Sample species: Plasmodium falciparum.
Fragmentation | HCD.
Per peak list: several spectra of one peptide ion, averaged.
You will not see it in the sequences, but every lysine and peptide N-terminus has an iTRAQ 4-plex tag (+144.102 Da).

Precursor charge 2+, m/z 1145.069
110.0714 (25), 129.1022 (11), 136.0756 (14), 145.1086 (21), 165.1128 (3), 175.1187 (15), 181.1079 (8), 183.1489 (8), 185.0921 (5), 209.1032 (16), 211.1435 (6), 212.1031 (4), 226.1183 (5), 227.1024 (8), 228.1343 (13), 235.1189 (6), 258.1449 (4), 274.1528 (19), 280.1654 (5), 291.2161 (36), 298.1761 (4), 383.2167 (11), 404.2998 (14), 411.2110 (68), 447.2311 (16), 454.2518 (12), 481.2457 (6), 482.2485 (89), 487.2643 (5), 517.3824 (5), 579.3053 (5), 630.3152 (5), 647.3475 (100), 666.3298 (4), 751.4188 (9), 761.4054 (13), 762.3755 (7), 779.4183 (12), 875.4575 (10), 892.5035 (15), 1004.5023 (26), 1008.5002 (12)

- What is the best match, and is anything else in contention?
  1. EHAPSIIFMDEIDSIGSQR: 99%

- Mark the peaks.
  647.35	y6
482.25	b3
411.21	b2
1004.50	y9
110.07	imm(H)
145.11	tag ion
274.15	b1
209.10	internal HA
447.23	y4
175.12	y1
892.50	b7
761.41	b6-H2O
779.42	b6
454.25	a3
1008.50	y18++
383.22	a2
875.46	y8
751.42	a6
181.11	internal HA-CO
762.38	y7
185.09	internal PS
280.17	internal PSI-H2O
630.32	y6-NH3
579.31	b4
666.33	b5
258.14	internal SIG
298.18	internal PSI